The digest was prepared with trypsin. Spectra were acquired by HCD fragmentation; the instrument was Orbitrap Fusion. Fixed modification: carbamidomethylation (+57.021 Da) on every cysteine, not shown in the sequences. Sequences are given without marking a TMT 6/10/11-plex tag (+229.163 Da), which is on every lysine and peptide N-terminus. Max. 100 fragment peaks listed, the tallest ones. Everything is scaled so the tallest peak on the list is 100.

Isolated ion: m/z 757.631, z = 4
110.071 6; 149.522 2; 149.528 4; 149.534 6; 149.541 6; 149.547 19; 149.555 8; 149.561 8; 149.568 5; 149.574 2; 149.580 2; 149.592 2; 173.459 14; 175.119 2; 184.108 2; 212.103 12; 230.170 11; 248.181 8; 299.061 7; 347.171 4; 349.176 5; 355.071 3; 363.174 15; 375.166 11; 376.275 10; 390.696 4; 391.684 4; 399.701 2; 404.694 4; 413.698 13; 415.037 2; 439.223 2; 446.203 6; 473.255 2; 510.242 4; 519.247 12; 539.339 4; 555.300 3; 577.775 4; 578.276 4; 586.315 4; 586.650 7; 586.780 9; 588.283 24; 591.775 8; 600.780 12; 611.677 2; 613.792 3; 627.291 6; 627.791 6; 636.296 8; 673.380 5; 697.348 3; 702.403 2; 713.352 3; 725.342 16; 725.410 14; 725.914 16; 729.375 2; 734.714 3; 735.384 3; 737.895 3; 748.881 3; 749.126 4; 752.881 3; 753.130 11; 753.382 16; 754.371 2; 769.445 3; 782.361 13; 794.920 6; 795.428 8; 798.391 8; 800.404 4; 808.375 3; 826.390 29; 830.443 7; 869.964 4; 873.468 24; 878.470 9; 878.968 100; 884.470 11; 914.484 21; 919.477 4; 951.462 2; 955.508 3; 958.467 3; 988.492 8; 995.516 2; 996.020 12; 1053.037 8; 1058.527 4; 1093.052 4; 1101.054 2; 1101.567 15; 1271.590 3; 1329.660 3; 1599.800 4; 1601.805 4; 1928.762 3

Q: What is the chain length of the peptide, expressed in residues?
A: 20 residues long.

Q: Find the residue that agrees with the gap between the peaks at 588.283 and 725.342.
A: The spacing of 137.059 matches histidine (H), whose residue mass is 137.059.

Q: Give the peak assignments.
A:
y1 +K: 376.275
y2 +Y: 539.339
y3 +Y: 702.403
y5 +GN: 873.468
y6 +N(+0.98): 988.492
y7(2+) +K: 673.380
y8(2+) +E: 737.895
y9(2+) +N: 794.920
y10(2+) +A: 830.443
y11(2+) +P: 878.968
y11(3+): 586.315
y12(2+) +A: 914.484
y13(2+) +Y: 996.020
y14(2+) +N: 1053.037
y15(2+) +P: 1101.567
y15(3+): 734.714
b2 +NE: 473.255
b3 +D: 588.283
b4 +H: 725.342
b4(2+): 363.174
b5 +T: 826.390
b5(2+): 413.698
b7(2+) +PN: 519.247
b8(2+) +Y: 600.780
b9 +A: 1271.590
b9(2+): 636.296
y11-18(2+): 869.964
y15-17(2+): 1093.052
b5-18: 808.375
b5-18(2+): 404.694
b7-18(2+): 510.242
b8-18(2+): 591.775
b9-18(2+): 627.291
a4: 697.348
a5: 798.391
precursor-18(4+): 753.130
precursor-17(4+): 753.382
internal PN-28: 184.108
internal PN: 212.103
internal PNY: 375.166
internal PNYA: 446.203
internal PANEK: 769.445
internal PANEKN(+0.98): 884.470
Imm-H: 110.071
cleaved tag: 230.170
y11(3+) iso1: 586.650
b9-18(2+) iso1: 627.791
y9(2+) iso1: 795.428

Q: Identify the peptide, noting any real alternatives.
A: NEDHTPNYAPANEKN(+0.98)GNYYK (near certain)

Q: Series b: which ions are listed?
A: b2, b3, b4, b5, b7, b8 and b9.